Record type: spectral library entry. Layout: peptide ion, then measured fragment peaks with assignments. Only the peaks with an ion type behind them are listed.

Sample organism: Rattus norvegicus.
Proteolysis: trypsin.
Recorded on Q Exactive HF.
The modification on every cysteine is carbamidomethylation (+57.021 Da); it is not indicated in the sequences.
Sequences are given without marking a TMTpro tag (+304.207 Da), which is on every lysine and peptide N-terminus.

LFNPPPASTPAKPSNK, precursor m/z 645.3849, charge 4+
(120.081,0.194) Imm-F, (305.215,0.119) tag ion, (418.299,0.229) b1, (451.320,0.136) y1, (565.367,0.245) b2, (601.400,0.071) internal PAK, (651.417,0.060) a3, (679.411,1.000) b3,
(749.449,0.364) y4, (776.463,0.061) b4, (1181.751,0.056) y5, (1349.842,0.385) y7, (1450.890,0.061) y8, (1537.923,0.074) y9, (1706.011,0.272) y11, (1803.063,0.281) y12
Match confidence: confident, 99%

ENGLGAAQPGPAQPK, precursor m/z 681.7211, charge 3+
(155.081,0.083) internal PG, (169.097,0.036) internal PA, (200.103,0.056) internal AQ, (226.119,0.037) internal QP, (252.134,0.036) internal PGP, (297.156,0.104) internal AQP, (305.214,0.051) tag ion, (323.171,0.088) internal PGPA,
(354.177,0.049) internal AQPG, (434.257,0.061) b1, (451.230,0.117) internal PGPAQ, (451.320,0.149) y1, (548.300,0.050) b2, (548.373,1.000) y2, (605.321,0.238) b3, (658.422,0.070) y3-H2O,
(659.404,0.097) y3-NH3, (676.431,0.048) y3, (690.410,0.065) a4, (718.405,0.219) b4, (747.472,0.036) y4, (775.427,0.447) b5, (818.469,0.059) a6, (844.522,0.120) y5,
(846.464,0.346) b6, (901.543,0.070) y6, (917.501,0.308) b7, (998.596,0.436) y7, (1017.565,0.066) a8, (1045.560,0.320) b8
Match confidence: confident, 99%

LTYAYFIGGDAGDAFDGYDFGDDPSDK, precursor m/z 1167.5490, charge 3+
(120.081,0.288) Imm-F, (136.076,0.191) Imm-Y, (235.108,0.038) internal YA, (244.093,0.046) internal GDA, (263.103,0.041) internal FD, (305.214,0.043) tag ion, (320.124,0.044) internal FDG, (336.119,0.043) internal DGY,
(418.298,0.126) b1, (435.151,0.045) internal DFGD, (451.320,0.239) y1, (519.346,0.100) b2, (566.347,0.101) y2, (653.378,0.088) y3, (682.409,0.165) b3, (732.421,0.042) y4-H2O,
(750.432,1.000) y4, (753.446,0.587) b4, (865.458,0.197) y5, (888.515,0.086) a5, (916.509,0.833) b5, (980.485,0.080) y6, (1035.583,0.096) a6, (1037.507,0.314) y7,
(1063.578,0.763) b6, (1176.662,0.411) b7, (1184.576,0.170) y8, (1233.684,0.134) b8, (1290.705,0.044) b9, (1299.603,0.180) y9, (1405.732,0.112) b10, (1476.771,0.059) b11,
(1519.688,0.079) y11, (1634.715,0.056) y12, (1648.817,0.048) b13
Match confidence: confident, 99%

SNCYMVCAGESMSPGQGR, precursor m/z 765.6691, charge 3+
(136.076,0.569) Imm-Y, (175.119,0.057) y1, (204.080,0.062) internal CA-CO, (232.075,0.059) internal CA, (232.140,0.054) y2, (283.140,0.047) internal PGQ, (289.096,0.078) internal CAG, (305.214,0.066) tag ion,
(392.246,0.119) b1, (497.246,0.099) y5-NH3, (506.289,0.115) b2, (514.273,0.431) y5, (601.305,0.320) y6, (638.324,0.079) a3, (666.319,0.710) b3, (732.345,0.217) y7,
(801.388,0.184) a4, (819.377,0.428) y8, (829.383,1.000) b4, (932.427,0.106) a5, (948.419,0.130) y9, (960.423,0.840) b5, (1005.441,0.574) y10, (1031.496,0.054) a6,
(1059.491,0.422) b6, (1076.478,0.321) y11, (1219.513,0.106) b7, (1236.509,0.401) y12, (1335.577,0.121) y13
Match confidence: confident, 99%

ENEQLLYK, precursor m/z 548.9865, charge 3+
(136.076,0.295) Imm-Y, (305.215,0.240) tag ion, (434.257,0.264) b1, (451.320,0.695) y1, (614.383,0.921) y2, (649.348,0.091) a3, (660.316,0.067) b3-NH3, (677.343,0.622) b3,
(727.468,0.272) y3, (777.406,0.157) a4, (788.375,0.060) b4-NH3, (805.401,1.000) b4, (840.551,0.063) y4, (890.492,0.061) a5, (918.485,0.314) b5
Match confidence: confident, 99%